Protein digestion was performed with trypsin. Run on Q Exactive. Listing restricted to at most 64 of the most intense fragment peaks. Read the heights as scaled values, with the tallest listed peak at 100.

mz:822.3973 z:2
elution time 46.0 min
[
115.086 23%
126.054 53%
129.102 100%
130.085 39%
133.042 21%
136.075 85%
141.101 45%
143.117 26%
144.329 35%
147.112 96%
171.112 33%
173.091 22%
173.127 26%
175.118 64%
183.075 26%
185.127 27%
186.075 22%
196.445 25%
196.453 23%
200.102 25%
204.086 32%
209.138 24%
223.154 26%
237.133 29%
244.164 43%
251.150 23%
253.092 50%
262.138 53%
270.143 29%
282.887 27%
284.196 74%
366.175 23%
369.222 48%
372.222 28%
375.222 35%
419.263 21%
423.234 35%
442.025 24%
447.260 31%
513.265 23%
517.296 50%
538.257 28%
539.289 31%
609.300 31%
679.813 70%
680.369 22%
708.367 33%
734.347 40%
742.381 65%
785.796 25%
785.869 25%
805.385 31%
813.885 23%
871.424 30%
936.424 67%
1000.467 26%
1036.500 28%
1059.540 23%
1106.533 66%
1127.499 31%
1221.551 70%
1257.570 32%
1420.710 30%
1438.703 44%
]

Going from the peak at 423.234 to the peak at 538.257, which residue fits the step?
Observed 115.023, residue mass 115.027, matched to aspartate (D).

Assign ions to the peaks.
147.112 y1 +K, 517.296 y5, 734.347 y7 +GC(cam), 805.385 y8 +A, 936.424 y9 +M, 1106.533 y11 +AV, 1221.551 y12 +D, 679.813 y13^2 +H, 173.091 b2 +TA, 423.234 b4 +LH, 538.257 b5 +D, 609.300 b6 +A, 708.367 b7 +V, 1127.499 b11, 129.102 y1-H2O, 130.085 y1-NH3, 680.369 a7, 813.885 precursor-NH3^2, 366.175 int LHD, 133.042 imm. C(cam)

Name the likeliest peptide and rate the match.
* TALHDAVMAGC(cam)PSSVK	confident